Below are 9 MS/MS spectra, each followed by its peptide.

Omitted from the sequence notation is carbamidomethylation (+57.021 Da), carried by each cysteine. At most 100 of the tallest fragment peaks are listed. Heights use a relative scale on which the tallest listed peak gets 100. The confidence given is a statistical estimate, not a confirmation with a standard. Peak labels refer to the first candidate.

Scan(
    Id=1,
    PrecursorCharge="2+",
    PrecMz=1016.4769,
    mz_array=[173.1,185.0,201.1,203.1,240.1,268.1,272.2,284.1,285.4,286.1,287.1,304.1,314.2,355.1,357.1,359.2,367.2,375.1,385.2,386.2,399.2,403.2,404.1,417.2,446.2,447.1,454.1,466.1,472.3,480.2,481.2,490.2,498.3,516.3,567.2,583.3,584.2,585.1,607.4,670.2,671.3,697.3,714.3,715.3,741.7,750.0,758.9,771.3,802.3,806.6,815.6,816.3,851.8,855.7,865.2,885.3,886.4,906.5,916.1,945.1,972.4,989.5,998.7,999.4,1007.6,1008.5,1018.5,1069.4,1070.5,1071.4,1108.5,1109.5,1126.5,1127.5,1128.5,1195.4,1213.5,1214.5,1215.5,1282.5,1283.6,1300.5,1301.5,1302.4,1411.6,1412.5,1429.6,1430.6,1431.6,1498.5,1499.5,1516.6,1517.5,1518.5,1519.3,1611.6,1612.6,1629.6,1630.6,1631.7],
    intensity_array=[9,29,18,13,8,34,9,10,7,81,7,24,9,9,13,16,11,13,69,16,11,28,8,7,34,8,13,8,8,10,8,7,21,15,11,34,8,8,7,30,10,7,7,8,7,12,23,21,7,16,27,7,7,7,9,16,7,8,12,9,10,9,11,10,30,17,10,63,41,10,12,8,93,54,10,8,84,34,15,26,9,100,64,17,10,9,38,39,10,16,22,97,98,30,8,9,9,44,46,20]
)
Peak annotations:
272.2  y2+
359.2  y3+
446.2  y4+
583.3  y5+
670.2  y6+
771.3  y7+
885.3  y8+
972.4  y9+
1069.4  y10+
1126.5  y11+
1213.5  y12+
607.4  y12++
1300.5  y13+
1429.6  y14+
715.3  y14++
1516.6  y15+
758.9  y15++
1629.6  y16+
815.6  y16++
203.1  b2+
304.1  b3+
403.2  b4+
516.3  b5+
906.5  b9+
1108.5  y11-H2O+
1195.4  y12-H2O+
1411.6  y14-H2O+
1499.5  y15-NH3+
286.1  b3-H2O+
385.2  b4-H2O+
498.3  b5-H2O+
714.3  b7-H2O+
802.3  b8-NH3+
375.1  a4+
185.0  y1+ or b2-H2O+
1007.6  precursor-H2O++
386.2  b4-H2O+ isotope
404.1  b4+ isotope
447.1  y4+ isotope
584.2  y5+ isotope
671.3  y6+ isotope
886.4  y8+ isotope
1070.5  y10+ isotope
1109.5  y11-H2O+ isotope
1127.5  y11+ isotope
1214.5  y12+ isotope
1301.5  y13+ isotope
1412.5  y14-H2O+ isotope
1430.6  y14+ isotope
1517.5  y15+ isotope
1630.6  y16+ isotope
Proposed sequence: TTTVLSESSGPSNTSHSSSR(+10.01) (0.99)
Matched intensity: 74%; Protein match: Phospholipid transfer protein C2CD2L (C2CD2L, O14523)

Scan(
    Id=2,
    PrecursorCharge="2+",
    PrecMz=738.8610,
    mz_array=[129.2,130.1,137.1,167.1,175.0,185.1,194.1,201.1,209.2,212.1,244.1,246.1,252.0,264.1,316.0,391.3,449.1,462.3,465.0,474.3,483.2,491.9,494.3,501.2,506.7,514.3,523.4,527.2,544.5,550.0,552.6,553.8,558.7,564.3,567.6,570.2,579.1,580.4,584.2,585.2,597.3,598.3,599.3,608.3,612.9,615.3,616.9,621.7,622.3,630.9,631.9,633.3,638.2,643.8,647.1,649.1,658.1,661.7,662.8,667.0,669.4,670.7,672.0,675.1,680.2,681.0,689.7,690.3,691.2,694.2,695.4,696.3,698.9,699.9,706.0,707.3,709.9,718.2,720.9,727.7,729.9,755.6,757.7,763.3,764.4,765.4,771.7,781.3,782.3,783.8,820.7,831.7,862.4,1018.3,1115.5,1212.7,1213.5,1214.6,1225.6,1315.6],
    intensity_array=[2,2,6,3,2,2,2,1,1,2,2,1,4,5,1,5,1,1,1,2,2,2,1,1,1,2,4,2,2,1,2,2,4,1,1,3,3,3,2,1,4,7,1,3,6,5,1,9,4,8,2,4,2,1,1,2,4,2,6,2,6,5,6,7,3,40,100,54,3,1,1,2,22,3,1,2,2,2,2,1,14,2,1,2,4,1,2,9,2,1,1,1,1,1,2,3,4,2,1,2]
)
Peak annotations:
1213.5  y12+
264.1  b2+
615.3  b6+
137.1  y1-H2O+
194.1  y2-H2O+
580.4  y6-H2O+
764.4  y8-H3PO4+
1212.7  y13-H3PO4+
597.3  b6-H2O+
781.3  b8-H3PO4+
391.3  b8-H3PO4++
612.9  b13-H3PO4++
689.7  precursor-H3PO4++
729.9  precursor-H2O++
765.4  y8-H3PO4+ isotope
782.3  b8-H3PO4+ isotope
1214.6  y12+ isotope
Proposed sequence: R(+10.01)PAGGR(+10.01)PS(+79.97)PSAMGK(+8.01) (0.95)
Matched intensity: 36%; Protein match: La-related protein 4B (LARP4B, Q92615)

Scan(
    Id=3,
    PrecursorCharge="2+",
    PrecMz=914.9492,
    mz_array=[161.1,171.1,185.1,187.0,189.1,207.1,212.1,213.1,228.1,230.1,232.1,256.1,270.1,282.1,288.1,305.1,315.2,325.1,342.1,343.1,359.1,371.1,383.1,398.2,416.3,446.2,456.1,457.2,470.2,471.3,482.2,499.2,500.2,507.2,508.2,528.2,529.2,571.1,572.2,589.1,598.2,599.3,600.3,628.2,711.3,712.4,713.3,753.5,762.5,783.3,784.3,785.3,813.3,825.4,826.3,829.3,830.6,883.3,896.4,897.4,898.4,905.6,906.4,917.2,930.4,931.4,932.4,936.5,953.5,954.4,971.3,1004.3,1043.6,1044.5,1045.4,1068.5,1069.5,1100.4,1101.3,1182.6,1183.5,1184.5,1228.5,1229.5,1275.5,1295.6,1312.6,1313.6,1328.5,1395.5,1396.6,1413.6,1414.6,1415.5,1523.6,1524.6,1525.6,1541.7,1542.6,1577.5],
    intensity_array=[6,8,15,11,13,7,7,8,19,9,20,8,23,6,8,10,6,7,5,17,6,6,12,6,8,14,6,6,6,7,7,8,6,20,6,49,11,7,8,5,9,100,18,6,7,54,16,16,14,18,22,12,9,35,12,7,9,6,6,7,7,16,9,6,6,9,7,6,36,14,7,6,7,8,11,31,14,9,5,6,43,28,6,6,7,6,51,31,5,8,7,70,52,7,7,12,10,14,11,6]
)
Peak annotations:
185.1  y1+
256.1  y2+
343.1  y3+
471.3  y4+
528.2  y5+
599.3  y6+
712.4  y7+
825.4  y8+
953.5  y9+
1068.5  y10+
1183.5  y11+
1312.6  y12+
1413.6  y13+
1541.7  y14+
189.1  b2+
288.1  b3+
1004.3  b9+
325.1  y3-H2O+
936.5  y9-NH3+
1295.6  y12-NH3+
1395.5  y13-H2O+
1523.6  y14-H2O+
1524.6  y14-NH3+
762.5  y14-H2O++
171.1  b2-H2O+
270.1  b3-H2O+
398.2  b4-H2O+
499.2  b5-H2O+
628.2  b6-H2O+
1100.4  b10-NH3+
161.1  a2+
529.2  y5+ isotope
600.3  y6+ isotope
713.3  y7+ isotope
826.3  y8+ isotope
954.4  y9+ isotope
1069.5  y10+ isotope
1101.3  b10-NH3+ isotope
1184.5  y11+ isotope
1313.6  y12+ isotope
1414.6  y13+ isotope
1525.6  y14-NH3+ isotope
1542.6  y14+ isotope
Proposed sequence: TSVQTEDDQLIAGQSAR(+10.01) (0.99)
Matched intensity: 64%

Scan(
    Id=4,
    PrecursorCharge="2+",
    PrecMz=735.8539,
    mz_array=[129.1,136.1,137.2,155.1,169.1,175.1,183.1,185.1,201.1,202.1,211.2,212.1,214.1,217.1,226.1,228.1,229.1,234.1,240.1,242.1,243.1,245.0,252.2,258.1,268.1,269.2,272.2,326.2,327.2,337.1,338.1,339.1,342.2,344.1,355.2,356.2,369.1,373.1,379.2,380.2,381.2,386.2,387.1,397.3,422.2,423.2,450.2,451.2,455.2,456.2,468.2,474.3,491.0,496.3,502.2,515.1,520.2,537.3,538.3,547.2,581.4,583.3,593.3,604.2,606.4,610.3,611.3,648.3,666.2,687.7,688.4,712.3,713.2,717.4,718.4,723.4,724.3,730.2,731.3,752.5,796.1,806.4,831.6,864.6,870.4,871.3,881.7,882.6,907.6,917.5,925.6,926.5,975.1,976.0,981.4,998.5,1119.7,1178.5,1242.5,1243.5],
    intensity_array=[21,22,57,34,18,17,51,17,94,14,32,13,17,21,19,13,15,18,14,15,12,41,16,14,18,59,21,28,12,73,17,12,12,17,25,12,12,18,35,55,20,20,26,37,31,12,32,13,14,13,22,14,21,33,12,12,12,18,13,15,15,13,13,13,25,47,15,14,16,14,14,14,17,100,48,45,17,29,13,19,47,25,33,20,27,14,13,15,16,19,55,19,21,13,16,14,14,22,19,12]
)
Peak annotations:
155.1  y1+
269.2  y2+
397.3  y3+
496.3  y4+
610.3  y5+
723.4  y6+
870.4  y7+
998.5  y8+
1242.5  y10+
229.1  b2+
344.1  b3+
137.2  y1-H2O+
252.2  y2-NH3+
379.2  y3-H2O+
380.2  y3-NH3+
593.3  y5-NH3+
211.2  b2-H2O+
326.2  b3-H2O+
455.2  b4-H2O+
583.3  b5-H2O+
730.2  b6-H2O+
201.1  a2+
381.2  y3-NH3+ isotope
611.3  y5+ isotope
724.3  y6+ isotope
871.3  y7+ isotope
1243.5  y10+ isotope
Proposed sequence: EVDEQM(+15.99)LNVQNK(+8.01) (0.99)
Matched intensity: 34%

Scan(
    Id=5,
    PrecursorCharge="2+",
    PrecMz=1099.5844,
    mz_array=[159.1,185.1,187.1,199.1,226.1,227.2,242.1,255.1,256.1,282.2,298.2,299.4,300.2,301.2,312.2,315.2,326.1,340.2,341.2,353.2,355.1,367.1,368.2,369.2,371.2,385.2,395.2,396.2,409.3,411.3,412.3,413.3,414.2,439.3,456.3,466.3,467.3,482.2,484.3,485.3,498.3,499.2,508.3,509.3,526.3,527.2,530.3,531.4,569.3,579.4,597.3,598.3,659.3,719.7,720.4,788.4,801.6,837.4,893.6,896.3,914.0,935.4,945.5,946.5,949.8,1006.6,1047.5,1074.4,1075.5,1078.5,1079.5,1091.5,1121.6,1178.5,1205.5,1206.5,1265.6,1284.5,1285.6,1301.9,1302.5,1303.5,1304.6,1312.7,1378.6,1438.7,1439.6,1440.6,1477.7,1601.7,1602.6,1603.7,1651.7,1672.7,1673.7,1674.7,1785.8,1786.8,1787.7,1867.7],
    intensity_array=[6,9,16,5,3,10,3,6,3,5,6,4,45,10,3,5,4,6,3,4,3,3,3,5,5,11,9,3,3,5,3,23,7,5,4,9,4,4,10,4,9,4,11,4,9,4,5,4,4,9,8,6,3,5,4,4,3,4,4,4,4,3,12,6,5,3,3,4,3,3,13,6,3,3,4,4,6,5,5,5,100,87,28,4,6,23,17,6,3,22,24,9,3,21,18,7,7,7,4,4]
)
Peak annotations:
185.1  y1+
369.2  y3+
945.5  y8+
1074.4  y9+
1205.5  y10+
1302.5  y11+
1438.7  y12+
1601.7  y13+
1672.7  y14+
1785.8  y15+
893.6  y15++
1006.6  y17++
187.1  b2+
300.2  b3+
413.3  b4+
526.3  b5+
597.3  b6+
1284.5  y11-H2O+
282.2  b3-H2O+
395.2  b4-H2O+
508.3  b5-H2O+
579.4  b6-H2O+
159.1  a2+
385.2  a4+
569.3  a6+
498.3  y4+ or a5+
414.2  b4+ isotope
527.2  b5+ isotope
946.5  y8+ isotope
1075.5  y9+ isotope
1303.5  y11+ isotope
1439.6  y12+ isotope
1602.6  y13+ isotope
1673.7  y14+ isotope
1786.8  y15+ isotope
Proposed sequence: SVLLLAYK(+8.01)PMEGNFEEIAR(+10.01) (0.99)
Matched intensity: 62%; Protein match: DNA damage-binding protein 1 (DDB1, Q16531)

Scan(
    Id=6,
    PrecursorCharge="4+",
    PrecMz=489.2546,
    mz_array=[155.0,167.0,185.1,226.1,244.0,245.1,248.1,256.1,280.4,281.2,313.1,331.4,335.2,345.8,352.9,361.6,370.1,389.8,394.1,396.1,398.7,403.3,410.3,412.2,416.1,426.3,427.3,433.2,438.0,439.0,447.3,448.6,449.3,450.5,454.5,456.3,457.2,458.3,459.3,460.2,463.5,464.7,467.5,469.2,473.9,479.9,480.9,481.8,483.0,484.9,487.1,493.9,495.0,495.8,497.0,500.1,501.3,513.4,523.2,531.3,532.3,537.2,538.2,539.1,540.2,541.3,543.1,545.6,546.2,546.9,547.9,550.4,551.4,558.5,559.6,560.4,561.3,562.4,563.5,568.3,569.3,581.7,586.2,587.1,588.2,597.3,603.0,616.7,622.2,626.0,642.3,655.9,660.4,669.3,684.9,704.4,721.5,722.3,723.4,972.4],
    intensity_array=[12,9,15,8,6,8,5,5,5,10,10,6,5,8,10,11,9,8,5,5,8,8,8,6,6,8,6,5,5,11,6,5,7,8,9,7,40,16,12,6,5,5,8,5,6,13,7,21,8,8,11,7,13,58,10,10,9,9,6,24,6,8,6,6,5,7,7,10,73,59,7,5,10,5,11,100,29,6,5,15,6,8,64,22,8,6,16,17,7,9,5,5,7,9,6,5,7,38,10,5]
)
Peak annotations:
185.1  y1+
256.1  y2+
370.1  y3+
457.2  y4+
586.2  y5+
722.3  y6+
281.2  b4++
410.3  b6++
495.8  b8++
560.4  b9++
616.7  b10++
684.9  b11++
500.1  b12+++
167.0  y1-H2O+
704.4  y6-H2O+
972.4  b8-H2O+
551.4  b9-H2O++
568.3  y10++ or y5-H2O+
458.3  y4+ isotope
587.1  y5+ isotope
723.4  y6+ isotope
Proposed sequence: IR(+10.01)R(+10.01)DEEGNEIK(+8.01)ESNAR(+10.01) (0.99)
Matched intensity: 39%; Protein match: RNA polymerase-associated protein LEO1 (LEO1, Q8WVC0)

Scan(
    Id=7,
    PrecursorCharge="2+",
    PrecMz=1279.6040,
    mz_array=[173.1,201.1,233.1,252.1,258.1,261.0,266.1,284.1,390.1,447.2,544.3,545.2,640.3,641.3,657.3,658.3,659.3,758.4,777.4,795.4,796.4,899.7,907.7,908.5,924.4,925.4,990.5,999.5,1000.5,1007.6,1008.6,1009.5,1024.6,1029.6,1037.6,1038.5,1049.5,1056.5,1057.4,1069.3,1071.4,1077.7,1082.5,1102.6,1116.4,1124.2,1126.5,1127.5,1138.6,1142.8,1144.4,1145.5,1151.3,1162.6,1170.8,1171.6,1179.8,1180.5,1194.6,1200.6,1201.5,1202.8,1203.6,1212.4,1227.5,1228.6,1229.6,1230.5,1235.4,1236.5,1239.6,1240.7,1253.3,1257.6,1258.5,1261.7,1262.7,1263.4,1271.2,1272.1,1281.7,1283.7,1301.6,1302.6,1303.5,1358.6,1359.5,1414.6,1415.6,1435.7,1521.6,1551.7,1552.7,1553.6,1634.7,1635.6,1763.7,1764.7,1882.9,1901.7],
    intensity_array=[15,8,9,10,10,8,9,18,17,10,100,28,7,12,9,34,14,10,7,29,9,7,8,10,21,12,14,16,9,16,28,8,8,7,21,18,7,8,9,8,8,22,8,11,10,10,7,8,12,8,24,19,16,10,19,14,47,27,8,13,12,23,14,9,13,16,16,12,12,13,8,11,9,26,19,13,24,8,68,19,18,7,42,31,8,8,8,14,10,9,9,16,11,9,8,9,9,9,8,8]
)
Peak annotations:
284.1  y2+
447.2  y3+
544.3  y4+
658.3  y5+
795.4  y6+
924.4  y7+
1037.6  y8+
1200.6  y9+
1301.6  y10+
1414.6  y11+
1551.7  y12+
1077.7  y18++
1151.3  y19++
1179.8  y20++
201.1  b2+
258.1  b3+
1144.4  b11+
1257.6  b12+
1358.6  b13+
1521.6  b14+
1634.7  b15+
1763.7  b16+
1056.5  b19++
266.1  y2-H2O+
640.3  y5-H2O+
641.3  y5-NH3+
777.4  y6-H2O+
1283.7  y10-H2O+
990.5  b10-NH3+
1126.5  b11-H2O+
1239.6  b12-H2O+
1882.9  b17-H2O+
173.1  a2+
1116.4  a11+
1229.6  a12+ or y21++
796.4  y6+ isotope
925.4  y7+ isotope
1145.5  b11+ isotope
1258.5  b12+ isotope
1302.6  y10+ isotope
1359.5  b13+ isotope
1415.6  y11+ isotope
1552.7  y12+ isotope
1635.6  b15+ isotope
1764.7  b16+ isotope
Proposed sequence: TVGFGTNNSEHITYLEHNPYEK(+8.01) (0.99)
Matched intensity: 51%; Protein match: Cell division cycle 5-like protein (CDC5L, Q99459)

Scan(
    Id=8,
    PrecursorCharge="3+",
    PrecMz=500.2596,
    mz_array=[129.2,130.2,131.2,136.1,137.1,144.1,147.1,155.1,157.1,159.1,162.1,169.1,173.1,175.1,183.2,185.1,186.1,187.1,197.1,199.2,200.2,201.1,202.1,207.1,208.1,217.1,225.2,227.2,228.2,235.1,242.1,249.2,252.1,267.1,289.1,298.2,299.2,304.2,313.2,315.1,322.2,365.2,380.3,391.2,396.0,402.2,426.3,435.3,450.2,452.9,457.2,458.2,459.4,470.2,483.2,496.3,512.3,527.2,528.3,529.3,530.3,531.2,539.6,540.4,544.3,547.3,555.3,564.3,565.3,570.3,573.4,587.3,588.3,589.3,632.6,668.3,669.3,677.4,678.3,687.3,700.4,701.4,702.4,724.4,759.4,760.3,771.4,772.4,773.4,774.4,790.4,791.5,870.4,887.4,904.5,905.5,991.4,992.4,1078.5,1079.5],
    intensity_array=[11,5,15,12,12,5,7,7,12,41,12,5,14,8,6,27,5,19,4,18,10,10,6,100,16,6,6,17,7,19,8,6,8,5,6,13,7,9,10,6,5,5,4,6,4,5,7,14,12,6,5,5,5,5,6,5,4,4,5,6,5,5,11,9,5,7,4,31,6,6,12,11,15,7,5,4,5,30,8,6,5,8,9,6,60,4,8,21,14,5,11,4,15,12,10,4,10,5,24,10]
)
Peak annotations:
185.1  y1+
313.2  y2+
157.1  y2++
450.2  y3+
564.3  y4+
677.4  y5+
790.4  y6+
904.5  y7+
452.9  y7++
991.4  y8+
496.3  y8++
1078.5  y9+
539.6  y9++
235.1  b2+
322.2  b3+
298.2  b6++
547.3  y4-NH3+
217.1  b2-H2O+
304.2  b3-H2O+
207.1  a2+
565.3  y4+ isotope
678.3  y5+ isotope
791.5  y6+ isotope
905.5  y7+ isotope
992.4  y8+ isotope
1079.5  y9+ isotope
Proposed sequence: SFSVSSNLINHQR(+10.01) (0.99)
Matched intensity: 37%; Protein match: Zinc finger protein 629 (ZNF629, Q9UEG4)

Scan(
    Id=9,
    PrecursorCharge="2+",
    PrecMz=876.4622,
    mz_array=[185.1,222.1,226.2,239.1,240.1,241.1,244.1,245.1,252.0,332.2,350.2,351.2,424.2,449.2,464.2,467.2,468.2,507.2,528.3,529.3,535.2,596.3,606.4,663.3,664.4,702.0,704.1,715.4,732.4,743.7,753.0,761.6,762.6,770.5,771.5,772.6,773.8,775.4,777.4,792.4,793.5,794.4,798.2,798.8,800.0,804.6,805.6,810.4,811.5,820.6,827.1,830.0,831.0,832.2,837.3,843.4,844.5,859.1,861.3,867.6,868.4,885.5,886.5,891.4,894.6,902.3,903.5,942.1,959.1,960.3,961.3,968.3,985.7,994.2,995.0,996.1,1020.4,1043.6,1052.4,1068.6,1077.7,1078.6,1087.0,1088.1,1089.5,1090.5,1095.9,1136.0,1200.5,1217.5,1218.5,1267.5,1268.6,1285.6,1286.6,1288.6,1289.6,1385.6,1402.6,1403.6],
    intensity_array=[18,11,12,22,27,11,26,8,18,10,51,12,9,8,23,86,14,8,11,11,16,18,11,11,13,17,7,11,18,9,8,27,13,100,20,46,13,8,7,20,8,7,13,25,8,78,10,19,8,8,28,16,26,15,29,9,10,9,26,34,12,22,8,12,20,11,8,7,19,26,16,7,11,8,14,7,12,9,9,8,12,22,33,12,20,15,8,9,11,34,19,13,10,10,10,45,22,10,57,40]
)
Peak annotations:
467.2  y4+
596.3  y5+
732.4  y6+
861.3  y7+
1089.5  y9+
1217.5  y10+
1288.6  y11+
1402.6  y12+
702.0  y12++
770.5  y13++
827.1  y14++
350.2  b3+
464.2  b4+
535.2  b5+
663.3  b6+
792.4  b7+
891.4  b8+
1020.4  b9+
1285.6  b11+
449.2  y4-H2O+
843.4  y7-H2O+
1200.5  y10-NH3+
1385.6  y12-NH3+
332.2  b3-H2O+
775.4  b7-NH3+
1267.5  b11-H2O+
507.2  a5+
185.1  y1+ or a2+
867.6  precursor-H2O++
351.2  b3+ isotope
468.2  y4+ isotope
793.5  b7+ isotope
1090.5  y9+ isotope
1218.5  y10+ isotope
1286.6  b11+ isotope
1289.6  y11+ isotope
1403.6  y12+ isotope
Proposed sequence: VLHNAQEVEK(+8.01)EPGQR(+10.01) (0.99)
Matched intensity: 48%; Protein match: DNA ligase 3 (LIG3, P49916)

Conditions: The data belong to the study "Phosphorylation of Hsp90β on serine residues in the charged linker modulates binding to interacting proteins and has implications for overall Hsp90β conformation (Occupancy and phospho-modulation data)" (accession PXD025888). The biological material was derived from Homo sapiens. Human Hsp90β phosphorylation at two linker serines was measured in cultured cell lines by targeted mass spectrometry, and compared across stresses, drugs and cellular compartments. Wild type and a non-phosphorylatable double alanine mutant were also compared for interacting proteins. The data come from Orbitrap Fusion. Fragments were measured at unit resolution, so match them within 0.5 m/z.